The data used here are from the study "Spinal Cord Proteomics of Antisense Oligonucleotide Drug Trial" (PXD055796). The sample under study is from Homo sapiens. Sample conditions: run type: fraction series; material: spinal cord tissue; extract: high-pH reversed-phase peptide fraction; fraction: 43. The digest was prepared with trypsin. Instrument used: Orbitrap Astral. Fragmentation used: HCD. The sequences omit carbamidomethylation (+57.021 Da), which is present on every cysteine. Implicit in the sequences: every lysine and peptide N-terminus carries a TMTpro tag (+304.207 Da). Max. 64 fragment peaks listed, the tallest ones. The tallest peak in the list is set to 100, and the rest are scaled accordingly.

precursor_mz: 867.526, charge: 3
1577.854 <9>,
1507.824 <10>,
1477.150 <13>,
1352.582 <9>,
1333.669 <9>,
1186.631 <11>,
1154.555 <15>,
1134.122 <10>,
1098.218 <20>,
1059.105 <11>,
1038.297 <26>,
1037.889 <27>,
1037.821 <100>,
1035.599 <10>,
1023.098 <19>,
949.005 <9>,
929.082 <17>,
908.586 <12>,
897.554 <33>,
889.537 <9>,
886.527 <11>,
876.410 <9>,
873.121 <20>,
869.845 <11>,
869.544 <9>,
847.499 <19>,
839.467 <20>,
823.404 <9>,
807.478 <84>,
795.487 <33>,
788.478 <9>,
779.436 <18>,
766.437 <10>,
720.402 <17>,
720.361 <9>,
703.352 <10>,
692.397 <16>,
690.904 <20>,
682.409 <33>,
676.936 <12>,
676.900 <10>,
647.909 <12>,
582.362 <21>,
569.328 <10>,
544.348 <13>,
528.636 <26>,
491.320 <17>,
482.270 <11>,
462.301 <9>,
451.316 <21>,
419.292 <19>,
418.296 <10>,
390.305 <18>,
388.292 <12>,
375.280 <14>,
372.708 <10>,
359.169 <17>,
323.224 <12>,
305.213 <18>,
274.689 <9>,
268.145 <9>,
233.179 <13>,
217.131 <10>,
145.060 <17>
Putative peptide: YTIIIPENLKPQMK [0.99]
Modified residues: only the fixed ones
Formula: C102[13C]21H205N21[15N]6O30S
Theoretical neutral mass: 2599.5593 Da
From protein: Cytoplasmic aconitate hydratase (ACO1, P21399)
Organism: Homo sapiens
Measured neutral mass: 2599.556 Da
Stretches of unproven order: Y1-T2, P6-N8, L9-K10, P11-Q12
Peak identities:
305.21 → intact tag
451.32 → y1
569.33 → b2
582.36 → y2
676.94 → y6²⁺
682.41 → b3
795.49 → b4
807.48 → y4
897.55 → b10²⁺
908.59 → b5